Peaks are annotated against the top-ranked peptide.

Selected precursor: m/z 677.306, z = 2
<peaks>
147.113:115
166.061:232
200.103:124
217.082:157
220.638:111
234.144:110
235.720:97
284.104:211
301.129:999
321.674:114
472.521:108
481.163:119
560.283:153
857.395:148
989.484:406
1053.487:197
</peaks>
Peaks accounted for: 147.113 [y1], 217.082 [internal-ES], 234.144 [y2], 301.129 [b2], 989.484 [y9-CH4SO], 1053.487 [y9]
Putative peptide: YHTESLQNM[Oxidation]SK (confidence 90%)
Modified residues: oxidation on M9; Chemical formula: C56H88N16O21S; Share of listed intensity explained: 58%; Cleavages seen: 3 of 10; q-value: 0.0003; Taxon: Homo sapiens

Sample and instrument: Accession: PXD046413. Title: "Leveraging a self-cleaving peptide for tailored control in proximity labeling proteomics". In terms of species, the sample is from Homo sapiens. Conditions of this sample: material: cells; extract: streptavidin pull-down of biotinylated proteins. For digestion, trypsin was used. Source instrument: Q Exactive HF. Multiply charged fragments may be listed at their singly charged m/z, since the data were charge-deconvoluted.